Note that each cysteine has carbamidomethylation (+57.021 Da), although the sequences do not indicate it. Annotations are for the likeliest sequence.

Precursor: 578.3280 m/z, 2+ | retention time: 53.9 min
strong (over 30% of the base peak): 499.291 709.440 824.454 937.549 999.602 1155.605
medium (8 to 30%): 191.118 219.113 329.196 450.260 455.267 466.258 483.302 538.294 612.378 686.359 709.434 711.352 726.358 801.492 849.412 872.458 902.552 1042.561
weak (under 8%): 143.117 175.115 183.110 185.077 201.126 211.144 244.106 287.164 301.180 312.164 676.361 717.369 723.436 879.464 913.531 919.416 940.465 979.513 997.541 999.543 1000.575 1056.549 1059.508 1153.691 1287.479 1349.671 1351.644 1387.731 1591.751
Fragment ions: y(3) +PGR 329.196, y(5) +GL 499.291, y(6) +L 612.378, y(7) +P 709.434, y(8) +D 824.454, y(9) +I 937.549, b(2) +AF 219.113, y(3)-17 312.164, a(2) 191.118
Peptide matches: {"AFIDPLGLPGR": "99%"}
Molecular formula: C54H86N14O14; Monoisotopic mass: 1154.6448 Da; Error: -2.9 ppm; Cleavages seen: 6 of 10; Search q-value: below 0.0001; Observed mass: 1154.641 Da

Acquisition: Enzymatic digestion was performed using trypsin.